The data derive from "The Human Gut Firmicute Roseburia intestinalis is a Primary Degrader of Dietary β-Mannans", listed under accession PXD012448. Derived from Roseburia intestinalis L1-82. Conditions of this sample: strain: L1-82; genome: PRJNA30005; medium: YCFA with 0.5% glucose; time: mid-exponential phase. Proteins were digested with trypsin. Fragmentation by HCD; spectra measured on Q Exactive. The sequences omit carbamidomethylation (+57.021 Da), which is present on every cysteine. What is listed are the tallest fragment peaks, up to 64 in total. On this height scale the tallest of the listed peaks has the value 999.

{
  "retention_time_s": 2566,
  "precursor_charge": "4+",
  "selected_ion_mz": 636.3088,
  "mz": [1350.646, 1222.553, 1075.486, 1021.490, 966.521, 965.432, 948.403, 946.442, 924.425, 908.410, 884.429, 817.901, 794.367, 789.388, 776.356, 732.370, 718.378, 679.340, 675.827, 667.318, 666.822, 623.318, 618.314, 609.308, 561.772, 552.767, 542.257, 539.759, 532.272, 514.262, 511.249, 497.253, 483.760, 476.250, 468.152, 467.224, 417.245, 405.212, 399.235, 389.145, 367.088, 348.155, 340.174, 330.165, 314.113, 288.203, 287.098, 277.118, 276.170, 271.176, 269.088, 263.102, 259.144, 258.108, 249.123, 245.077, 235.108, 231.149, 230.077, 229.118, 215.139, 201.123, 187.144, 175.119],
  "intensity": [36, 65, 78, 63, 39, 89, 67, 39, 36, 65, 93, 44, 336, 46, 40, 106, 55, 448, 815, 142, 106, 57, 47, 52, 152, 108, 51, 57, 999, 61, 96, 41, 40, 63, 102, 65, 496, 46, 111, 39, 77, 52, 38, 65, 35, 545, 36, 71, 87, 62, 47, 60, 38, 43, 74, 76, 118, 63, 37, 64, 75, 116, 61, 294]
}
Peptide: KFEAFNFHTIDINGNDFDEIR
Match probability: 99%
Theoretical neutral mass: 2541.1925 Da; Explained intensity: 88%; Order not fixed by the main ion series: K1-F2, N6-F7
Annotated peaks:
175.119 → y1
187.144 → int TI-CO
201.123 → int ID-CO
215.139 → int TI
229.118 → int ID
230.077 → int ND
235.108 → int DF-CO
245.077 → int DE
249.123 → int FE-CO
259.144 → b2-NH3
263.102 → int DF
271.176 → y2-NH3
276.170 → b2
277.118 → int FE
287.098 → int GND
288.203 → y2
330.165 → int TID
340.174 → y5++
348.155 → int FEA
399.235 → y3-H2O
405.212 → b3
417.245 → y3
467.224 → int HTID
476.250 → b4
511.249 → b8++
514.262 → y4-H2O
532.272 → y4
552.767 → b9-H2O++
561.772 → b9++
609.308 → b10-H2O++
618.314 → b10++
623.318 → b5
666.822 → b11-H2O++
667.318 → b11-NH3++
675.827 → b11++
679.340 → y5
732.370 → b12++
776.356 → y6-H2O
789.388 → b13++
794.367 → y6
817.901 → b14++
884.429 → b7
908.410 → y7
948.403 → y8-NH3
965.432 → y8
1021.490 → b8
1350.646 → b11